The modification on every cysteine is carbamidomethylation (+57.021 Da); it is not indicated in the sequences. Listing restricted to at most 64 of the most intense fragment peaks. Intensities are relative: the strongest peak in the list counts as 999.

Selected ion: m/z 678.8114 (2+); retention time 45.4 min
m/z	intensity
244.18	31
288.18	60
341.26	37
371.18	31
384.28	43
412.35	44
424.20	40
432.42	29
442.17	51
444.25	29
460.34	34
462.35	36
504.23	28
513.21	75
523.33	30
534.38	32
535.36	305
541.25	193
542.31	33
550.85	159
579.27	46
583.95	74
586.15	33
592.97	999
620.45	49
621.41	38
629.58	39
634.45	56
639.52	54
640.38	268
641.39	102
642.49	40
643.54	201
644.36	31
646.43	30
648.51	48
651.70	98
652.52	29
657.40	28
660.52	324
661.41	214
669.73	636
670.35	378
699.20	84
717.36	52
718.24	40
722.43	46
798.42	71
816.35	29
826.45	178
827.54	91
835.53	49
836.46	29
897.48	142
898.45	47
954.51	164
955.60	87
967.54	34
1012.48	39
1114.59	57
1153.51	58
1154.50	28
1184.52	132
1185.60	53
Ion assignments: y3 +HGK at 341.26; y4 +A at 412.35; y5 +E at 541.25; y6 +V at 640.38; y7 +W at 826.45; y8 +A at 897.48; y9 +D at 1012.48; y10^2 +G at 535.36; y11 +N[+0.9840] at 1184.52; y11^2 at 592.97; y12^2 +T at 643.54; b3 +ATN[+0.9840] at 288.18; b5 +GD at 460.34; b7 +AW at 717.36; b8 +V at 816.35; b11 +EAH at 1153.51; y5-H2O at 523.33; b5-H2O at 442.17; b6-H2O at 513.21; b7-H2O at 699.20; b8-H2O at 798.42; prec-H2O^2 at 669.73; y5 13C at 542.31; y6 13C at 641.39; y7 13C at 827.54; y8 13C at 898.45; b11 13C at 1154.50; y11 13C at 1185.60
Candidate peptides:
  ATN[+0.9840]GDAWVEAHGK: 99%
Chemical formula: C58H85N17O21 | Calculated mass: 1355.6106 Da | Mass error: -1.7 ppm | Share of listed intensity explained: 61% | Bond coverage: 11 of 12 | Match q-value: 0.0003

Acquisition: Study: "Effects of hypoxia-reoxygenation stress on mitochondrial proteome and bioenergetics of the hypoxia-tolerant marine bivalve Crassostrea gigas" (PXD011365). The sample was taken from Magallana gigas. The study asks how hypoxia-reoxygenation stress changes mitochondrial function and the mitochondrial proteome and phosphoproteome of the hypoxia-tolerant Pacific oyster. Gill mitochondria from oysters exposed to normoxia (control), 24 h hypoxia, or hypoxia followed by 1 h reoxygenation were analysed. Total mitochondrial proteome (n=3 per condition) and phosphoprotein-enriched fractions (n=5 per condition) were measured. Experimental condition: material: gill mitochondria; extract: phosphoprotein-enriched mitochondrial proteins. Proteolysis: trypsin. Fragmentation technique: CID. Fragment tolerance: 0.5 m/z.